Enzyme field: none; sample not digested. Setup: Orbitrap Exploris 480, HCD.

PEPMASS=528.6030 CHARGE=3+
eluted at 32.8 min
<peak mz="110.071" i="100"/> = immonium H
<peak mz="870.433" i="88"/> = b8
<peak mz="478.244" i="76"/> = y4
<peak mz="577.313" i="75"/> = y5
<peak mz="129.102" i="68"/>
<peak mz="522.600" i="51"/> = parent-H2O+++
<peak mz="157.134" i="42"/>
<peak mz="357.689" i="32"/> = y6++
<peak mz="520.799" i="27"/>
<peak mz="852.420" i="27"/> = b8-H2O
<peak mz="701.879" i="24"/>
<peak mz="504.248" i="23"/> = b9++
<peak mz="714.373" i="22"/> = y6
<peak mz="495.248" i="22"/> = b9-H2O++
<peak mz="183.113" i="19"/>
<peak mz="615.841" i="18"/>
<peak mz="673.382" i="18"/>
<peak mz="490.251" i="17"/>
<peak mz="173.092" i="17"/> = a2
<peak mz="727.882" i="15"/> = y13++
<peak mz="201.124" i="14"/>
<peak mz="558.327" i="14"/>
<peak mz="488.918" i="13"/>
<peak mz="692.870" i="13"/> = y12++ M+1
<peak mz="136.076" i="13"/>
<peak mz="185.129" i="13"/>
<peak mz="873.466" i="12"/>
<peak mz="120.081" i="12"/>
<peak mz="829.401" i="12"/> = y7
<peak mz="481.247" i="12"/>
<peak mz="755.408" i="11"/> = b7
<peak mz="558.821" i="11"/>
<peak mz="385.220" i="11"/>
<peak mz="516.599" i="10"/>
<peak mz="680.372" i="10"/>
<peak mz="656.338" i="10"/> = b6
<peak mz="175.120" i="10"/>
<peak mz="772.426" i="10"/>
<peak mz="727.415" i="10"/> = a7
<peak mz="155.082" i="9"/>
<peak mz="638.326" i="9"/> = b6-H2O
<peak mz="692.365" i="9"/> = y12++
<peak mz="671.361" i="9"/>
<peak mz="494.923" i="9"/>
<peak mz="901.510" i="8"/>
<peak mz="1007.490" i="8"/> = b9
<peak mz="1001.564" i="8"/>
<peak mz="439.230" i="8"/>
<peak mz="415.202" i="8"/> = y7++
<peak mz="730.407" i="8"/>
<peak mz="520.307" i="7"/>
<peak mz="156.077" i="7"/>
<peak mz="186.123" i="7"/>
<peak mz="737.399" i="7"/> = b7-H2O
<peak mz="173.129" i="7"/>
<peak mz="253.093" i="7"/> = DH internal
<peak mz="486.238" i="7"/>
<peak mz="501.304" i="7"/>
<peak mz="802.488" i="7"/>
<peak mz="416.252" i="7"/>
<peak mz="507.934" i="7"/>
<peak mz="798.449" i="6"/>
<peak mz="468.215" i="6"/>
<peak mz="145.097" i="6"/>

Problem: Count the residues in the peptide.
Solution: It contains 14 residues.

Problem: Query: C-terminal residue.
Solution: It is threonine (T).

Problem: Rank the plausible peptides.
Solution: EAERIGVDHVARMT, 99%